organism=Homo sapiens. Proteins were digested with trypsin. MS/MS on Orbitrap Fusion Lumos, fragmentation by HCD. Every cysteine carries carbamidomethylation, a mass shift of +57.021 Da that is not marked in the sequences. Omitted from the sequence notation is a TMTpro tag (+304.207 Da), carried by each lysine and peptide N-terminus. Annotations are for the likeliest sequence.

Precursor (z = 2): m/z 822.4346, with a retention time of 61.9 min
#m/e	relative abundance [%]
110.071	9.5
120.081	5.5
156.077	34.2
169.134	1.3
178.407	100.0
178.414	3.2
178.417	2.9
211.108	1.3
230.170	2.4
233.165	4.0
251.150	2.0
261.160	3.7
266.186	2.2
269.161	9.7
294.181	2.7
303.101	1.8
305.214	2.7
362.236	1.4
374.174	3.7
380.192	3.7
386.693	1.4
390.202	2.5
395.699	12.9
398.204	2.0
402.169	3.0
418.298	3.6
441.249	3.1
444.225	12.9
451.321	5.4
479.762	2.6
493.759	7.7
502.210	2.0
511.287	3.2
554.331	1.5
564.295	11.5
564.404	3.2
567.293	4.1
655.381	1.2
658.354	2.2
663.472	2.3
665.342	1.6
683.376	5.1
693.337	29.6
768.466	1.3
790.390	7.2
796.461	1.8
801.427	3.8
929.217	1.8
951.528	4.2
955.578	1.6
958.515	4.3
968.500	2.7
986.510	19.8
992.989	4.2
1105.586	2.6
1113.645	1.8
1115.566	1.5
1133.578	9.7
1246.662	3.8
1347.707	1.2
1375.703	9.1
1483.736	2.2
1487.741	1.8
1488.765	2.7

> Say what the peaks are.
{"y1+ +H": 156.077, "y2+ +I": 269.161, "y3+ +E": 398.204, "y4+ +L": 511.287, "y5+ +F": 658.354, "y8+ +PPV": 951.528, "b1+ +G": 362.236, "b3+ +SD": 564.295, "b4+ +E": 693.337, "b5+ +P": 790.390, "b7+ +PV": 986.510, "b8+ +F": 1133.578, "b9+ +L": 1246.662, "b10+ +E": 1375.703, "y2-H2O+": 251.150, "y3-H2O+": 380.192, "b7-H2O+": 968.500, "b8-H2O+": 1115.566, "a4+": 665.342, "a7+": 958.515, "a8+": 1105.586, "a10+": 1347.707, "FL-CO internal": 233.165, "FL internal": 261.160, "PPV internal": 294.181, "FLE internal": 390.202, "PPVF internal": 441.249, "PPVFL internal": 554.331, "PPVFLE internal": 683.376, "Imm-H": 110.071, "Imm-F": 120.081, "intact tag": 305.214}

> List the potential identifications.
GSDEPPVFLEIH (almost certain)

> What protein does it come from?
Cytosol aminopeptidase (LAP3, P28838), residues 254 to 265.

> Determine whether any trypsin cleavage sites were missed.
The peptide contains none.

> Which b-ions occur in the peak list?
b1, b3, b4, b5, b7, b8, b9 and b10.